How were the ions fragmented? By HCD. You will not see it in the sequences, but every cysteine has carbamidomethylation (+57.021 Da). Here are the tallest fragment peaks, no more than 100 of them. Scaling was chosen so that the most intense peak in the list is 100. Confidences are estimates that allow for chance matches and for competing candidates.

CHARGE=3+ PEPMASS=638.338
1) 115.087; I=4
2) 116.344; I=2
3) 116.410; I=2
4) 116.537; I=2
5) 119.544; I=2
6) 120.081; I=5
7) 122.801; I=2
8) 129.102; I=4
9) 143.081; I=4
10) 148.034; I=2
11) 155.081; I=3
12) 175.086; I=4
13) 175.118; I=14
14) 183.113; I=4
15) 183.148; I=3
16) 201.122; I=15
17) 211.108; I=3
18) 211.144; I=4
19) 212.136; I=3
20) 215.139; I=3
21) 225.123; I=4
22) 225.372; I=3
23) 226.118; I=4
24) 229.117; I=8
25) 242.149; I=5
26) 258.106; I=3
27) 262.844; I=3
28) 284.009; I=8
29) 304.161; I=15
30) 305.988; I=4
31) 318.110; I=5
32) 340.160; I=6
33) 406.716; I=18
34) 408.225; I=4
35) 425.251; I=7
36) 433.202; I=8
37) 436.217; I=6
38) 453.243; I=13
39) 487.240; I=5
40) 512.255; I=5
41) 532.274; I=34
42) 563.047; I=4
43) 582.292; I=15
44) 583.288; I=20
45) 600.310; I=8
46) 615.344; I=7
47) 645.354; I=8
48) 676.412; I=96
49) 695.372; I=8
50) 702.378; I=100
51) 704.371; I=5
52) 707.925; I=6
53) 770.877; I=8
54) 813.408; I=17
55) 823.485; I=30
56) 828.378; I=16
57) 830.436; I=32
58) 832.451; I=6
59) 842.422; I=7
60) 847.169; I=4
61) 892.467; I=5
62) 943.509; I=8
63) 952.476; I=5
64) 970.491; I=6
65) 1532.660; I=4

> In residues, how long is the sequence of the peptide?
The peptide is 16 residues long.

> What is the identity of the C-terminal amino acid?
Arginine, symbol R.

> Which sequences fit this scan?
Q(deam)VNKELEQLQGLVEER
P(correct): 98%

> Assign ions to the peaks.
y1 +R	175.118
y2 +E	304.161
y3 +E	433.202
y4 +V	532.274
y5 +L	645.354
y6 +G	702.378
y7 +Q	830.436
y8 +L	943.509
y15(2+)	892.467
b2 +Q(deam)V	229.117
b7	842.422
b8 +Q	970.491
y7-NH3	813.408
y7-H2O(2+)	406.716
b2-H2O	211.108
b4-H2O	453.243
b5-H2O	582.292
b6-H2O	695.372
b8-H2O	952.476
a2	201.122
int. QL	242.149
int. EQ	258.106